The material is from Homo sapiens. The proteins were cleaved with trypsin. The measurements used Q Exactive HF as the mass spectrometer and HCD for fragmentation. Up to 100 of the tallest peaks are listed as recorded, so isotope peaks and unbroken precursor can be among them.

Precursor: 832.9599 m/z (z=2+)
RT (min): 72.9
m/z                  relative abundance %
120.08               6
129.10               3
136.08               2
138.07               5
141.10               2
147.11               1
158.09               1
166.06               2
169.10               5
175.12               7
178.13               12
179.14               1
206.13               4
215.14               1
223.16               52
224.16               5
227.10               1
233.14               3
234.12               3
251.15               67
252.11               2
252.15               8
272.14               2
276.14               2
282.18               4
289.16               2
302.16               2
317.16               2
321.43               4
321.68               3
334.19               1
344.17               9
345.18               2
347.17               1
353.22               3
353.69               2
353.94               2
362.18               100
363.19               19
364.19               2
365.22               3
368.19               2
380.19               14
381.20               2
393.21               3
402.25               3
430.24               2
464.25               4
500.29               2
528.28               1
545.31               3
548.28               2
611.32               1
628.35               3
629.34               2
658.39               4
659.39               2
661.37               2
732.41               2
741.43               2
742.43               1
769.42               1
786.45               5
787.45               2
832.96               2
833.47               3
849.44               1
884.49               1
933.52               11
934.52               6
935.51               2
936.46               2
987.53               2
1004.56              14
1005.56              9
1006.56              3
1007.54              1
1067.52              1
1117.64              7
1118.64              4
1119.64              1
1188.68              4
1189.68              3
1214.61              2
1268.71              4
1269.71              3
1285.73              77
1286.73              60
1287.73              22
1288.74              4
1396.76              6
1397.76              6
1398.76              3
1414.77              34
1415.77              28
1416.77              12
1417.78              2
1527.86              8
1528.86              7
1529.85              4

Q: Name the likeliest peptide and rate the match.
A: HLEPALAFQLE[Methyl]LNR
ID confidence: probable, 90%

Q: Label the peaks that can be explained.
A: y(1) 175.12, y(2) 289.16, y(3) 402.25, y(4) 545.31, y(5) 658.39, y(6) 786.45, y(7) 933.52, y(8) 1004.56, y(9) 1117.64, y(10) 1188.68, y(11) 1285.73, y(12) 1414.77, y(13) 1527.86, b(2) 251.15, b(3) 380.19, b(5) 548.28, b(6) 661.37, b(7) 732.41, b(9) 1007.54, y(1)-NH3 158.09, y(2)-NH3 272.14, y(4)-NH3 528.28, y(6)-NH3 769.42, y(8)-NH3 987.53, y(11)-NH3 1268.71, y(12)-H2O 1396.76, b(2)-H2O 233.14, b(3)-H2O 362.18, a(2) 223.16, prec++ 832.96, internal PA-CO 141.10, internal PA 169.10, internal EP 227.10, internal FQ 276.14, internal PAL 282.18, internal AFQ 347.17, internal PALA 353.22, internal PALAF 500.29, internal PALAFQ 628.35, imm(F) 120.08, a(2) isotope 224.16, b(2) isotope 252.15, b(3)-H2O isotope 363.19, b(3)-H2O 2nd isotope 364.19, b(3) isotope 381.20, y(5) isotope 659.39, y(6) isotope 787.45, prec++ isotope 833.47, y(7) isotope 934.52, y(8) isotope 1005.56, y(8) 2nd isotope 1006.56, y(9) isotope 1118.64, y(9) 2nd isotope 1119.64, y(10) isotope 1189.68, y(11)-NH3 isotope 1269.71, y(11) isotope 1286.73, y(11) 2nd isotope 1287.73, y(11) 3rd isotope 1288.74, y(12)-H2O isotope 1397.76, y(12)-H2O 2nd isotope 1398.76, y(12) isotope 1415.77, y(12) 2nd isotope 1416.77, y(12) 3rd isotope 1417.78, y(13) isotope 1528.86, y(13) 2nd isotope 1529.85